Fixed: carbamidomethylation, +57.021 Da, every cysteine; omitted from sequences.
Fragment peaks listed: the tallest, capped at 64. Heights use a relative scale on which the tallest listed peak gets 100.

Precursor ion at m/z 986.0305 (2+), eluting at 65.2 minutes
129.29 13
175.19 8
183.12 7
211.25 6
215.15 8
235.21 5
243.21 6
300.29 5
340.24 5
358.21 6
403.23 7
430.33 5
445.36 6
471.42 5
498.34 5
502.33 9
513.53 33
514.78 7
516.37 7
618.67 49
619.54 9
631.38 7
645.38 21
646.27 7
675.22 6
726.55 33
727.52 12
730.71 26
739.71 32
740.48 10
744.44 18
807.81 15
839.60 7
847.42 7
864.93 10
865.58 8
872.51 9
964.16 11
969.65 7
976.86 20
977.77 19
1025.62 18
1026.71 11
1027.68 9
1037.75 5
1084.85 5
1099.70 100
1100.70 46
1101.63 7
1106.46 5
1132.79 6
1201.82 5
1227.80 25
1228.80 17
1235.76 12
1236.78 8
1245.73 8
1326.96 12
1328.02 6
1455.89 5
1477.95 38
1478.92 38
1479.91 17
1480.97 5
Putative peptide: LEDSAEVKPYIPLLNNR, probability 99%
Formula: C88H143N23O28
Theoretical neutral mass: 1970.0473 Da
Mass error: -0.4 ppm
Peaks accounted for:
y1	175.19
y3	403.23
y6	726.55
y7	839.60
y9	1099.70
y10	1227.80
y11	1326.96
y14 2+	807.81
y15 2+	864.93
b2	243.21
b3	358.21
b4	445.36
b6	645.38
b7	744.44
b8	872.51
b9	969.65
b10	1132.79
b11	1245.73
b3-H2O	340.24
a2	215.15
b6 13C	646.27
y6 13C	727.52
y9 13C	1100.70
y10 13C	1228.80
y11 13C	1328.02

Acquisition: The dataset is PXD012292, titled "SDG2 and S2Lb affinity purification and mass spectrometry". This one is from Arabidopsis thaliana. Affinity purification-mass spectrometry was used to identify proteins interacting with the Arabidopsis histone H3K4 methyltransferase SDG2 and the COMPASS-like subunit S2Lb. Immunoprecipitates from myc-SDG2 and S2Lb-GFP expressing seedlings were compared with wild-type seedling controls across biological replicates. Recorded for this sample: material: seedlings; time: 10 days old. Protease: trypsin. Instrument used: Orbitrap Fusion. The fragment scans are low resolution (about ±0.5 m/z).